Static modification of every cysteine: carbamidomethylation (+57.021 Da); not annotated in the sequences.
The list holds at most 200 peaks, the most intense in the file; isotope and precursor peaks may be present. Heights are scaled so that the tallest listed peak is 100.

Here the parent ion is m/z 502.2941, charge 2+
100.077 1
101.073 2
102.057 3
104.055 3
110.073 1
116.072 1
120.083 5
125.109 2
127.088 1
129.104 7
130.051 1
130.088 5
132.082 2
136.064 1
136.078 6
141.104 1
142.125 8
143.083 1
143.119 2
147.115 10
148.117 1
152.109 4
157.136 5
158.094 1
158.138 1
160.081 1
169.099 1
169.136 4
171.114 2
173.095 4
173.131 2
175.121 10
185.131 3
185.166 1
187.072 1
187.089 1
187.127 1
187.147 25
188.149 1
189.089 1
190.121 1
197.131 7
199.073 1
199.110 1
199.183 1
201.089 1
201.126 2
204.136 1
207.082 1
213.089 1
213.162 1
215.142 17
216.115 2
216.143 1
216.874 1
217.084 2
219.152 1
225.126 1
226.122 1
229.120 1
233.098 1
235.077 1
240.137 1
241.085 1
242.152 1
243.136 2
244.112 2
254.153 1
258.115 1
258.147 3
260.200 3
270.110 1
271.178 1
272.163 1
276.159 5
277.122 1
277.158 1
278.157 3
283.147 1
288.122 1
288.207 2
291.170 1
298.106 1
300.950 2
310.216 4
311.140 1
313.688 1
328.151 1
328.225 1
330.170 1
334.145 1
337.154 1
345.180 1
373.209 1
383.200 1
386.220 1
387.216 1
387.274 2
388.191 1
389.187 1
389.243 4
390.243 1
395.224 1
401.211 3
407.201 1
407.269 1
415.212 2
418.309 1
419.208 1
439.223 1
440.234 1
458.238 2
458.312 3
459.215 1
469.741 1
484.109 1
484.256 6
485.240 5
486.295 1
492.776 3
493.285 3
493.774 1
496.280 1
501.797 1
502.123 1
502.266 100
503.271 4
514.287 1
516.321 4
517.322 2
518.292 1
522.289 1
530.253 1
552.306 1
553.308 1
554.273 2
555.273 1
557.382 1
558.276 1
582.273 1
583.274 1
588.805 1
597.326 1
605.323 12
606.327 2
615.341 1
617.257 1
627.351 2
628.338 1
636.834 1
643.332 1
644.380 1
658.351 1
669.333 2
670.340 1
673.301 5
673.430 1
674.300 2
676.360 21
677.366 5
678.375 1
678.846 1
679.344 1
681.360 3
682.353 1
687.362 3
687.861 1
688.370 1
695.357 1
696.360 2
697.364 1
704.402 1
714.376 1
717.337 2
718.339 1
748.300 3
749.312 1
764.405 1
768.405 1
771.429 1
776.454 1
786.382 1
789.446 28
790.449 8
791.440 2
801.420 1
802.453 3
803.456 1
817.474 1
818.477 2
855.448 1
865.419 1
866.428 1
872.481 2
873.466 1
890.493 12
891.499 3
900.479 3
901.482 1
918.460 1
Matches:
#1 LTLASEIEK [firm]
Chemical formula: C44H78N10O16; Calculated monoisotopic mass: 1002.5597 Da; Precursor mass error: +13.9 ppm; Cleavages seen: 8 of 8; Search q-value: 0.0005; Species: Carnobacterium maltaromaticum; Residues the ladder does not order: none
Fragment matches:
147.115,y1
276.159,y2
389.243,y3
518.292,y4
605.323,y5
676.360,y6
789.446,y7
395.224,y7++
890.493,y8
215.142,b2
328.225,b3
486.295,b5
615.341,b6
129.104,y1-H2O
130.088,y1-NH3
258.147,y2-H2O
658.351,y6-H2O
330.170,y6-NH3++
771.429,y7-H2O
386.220,y7-H2O++
872.481,y8-H2O
873.466,y8-NH3
197.131,b2-H2O
310.216,b3-H2O
597.326,b6-H2O
187.147,a2
493.285,parent-H2O++
157.136,int. LA-CO
185.131,int. LA
189.089,int. SE-CO
199.073,int. SE-H2O
217.084,int. SE
225.126,int. EI-H2O
243.136,int. EI
254.153,int. LAS-H2O
270.110,int. ASE-H2O
272.163,int. LAS
288.122,int. ASE
401.211,int. LASE
459.215,int. SEIE
102.057,imm E
148.117,y1 13C
158.138,int. LA-CO 13C
188.149,a2 13C
216.143,b2 13C
390.243,y3 13C
606.327,y5 13C
677.366,y6 13C
790.449,y7 13C
891.499,y8 13C
Probably co-isolated: TREGNDLYFEMK (3+, m/z 501.58): y2 278.157, y3 407.201, y4 554.273, b6 673.301, y5 717.337, b7 786.382

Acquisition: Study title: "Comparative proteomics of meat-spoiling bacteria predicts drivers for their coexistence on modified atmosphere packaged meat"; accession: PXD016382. Conditions of this sample: material: bacterial cells; medium: meat simulation medium; time: exponential growth phase. Proteins were cut into peptides with trypsin. Setup: Q Exactive HF-X, HCD.